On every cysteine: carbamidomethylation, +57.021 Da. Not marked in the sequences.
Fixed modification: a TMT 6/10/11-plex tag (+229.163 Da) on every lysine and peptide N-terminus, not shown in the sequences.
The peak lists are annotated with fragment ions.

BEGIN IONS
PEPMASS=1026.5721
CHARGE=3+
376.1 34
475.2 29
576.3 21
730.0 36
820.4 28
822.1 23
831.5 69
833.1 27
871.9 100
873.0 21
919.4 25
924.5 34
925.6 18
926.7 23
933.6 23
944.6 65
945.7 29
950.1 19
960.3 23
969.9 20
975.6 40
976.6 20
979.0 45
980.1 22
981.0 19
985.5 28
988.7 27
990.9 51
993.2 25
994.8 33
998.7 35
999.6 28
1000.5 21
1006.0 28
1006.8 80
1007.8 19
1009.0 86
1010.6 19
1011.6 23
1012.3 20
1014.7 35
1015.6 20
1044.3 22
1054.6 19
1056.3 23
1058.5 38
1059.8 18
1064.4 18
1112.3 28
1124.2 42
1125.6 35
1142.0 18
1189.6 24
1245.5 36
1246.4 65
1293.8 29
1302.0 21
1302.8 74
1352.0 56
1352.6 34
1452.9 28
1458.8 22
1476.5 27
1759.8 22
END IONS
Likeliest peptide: no confident match

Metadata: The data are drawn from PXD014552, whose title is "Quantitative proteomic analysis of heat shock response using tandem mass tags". The biological source of the sample is Saccharomyces cerevisiae. Recorded for this sample: run type: fraction series; method: TMT 2-plex, multinotch SPS-MS3, Orbitrap Fusion; fraction: super-fraction 11. Fragments were measured at unit resolution, so match them within 0.5 m/z.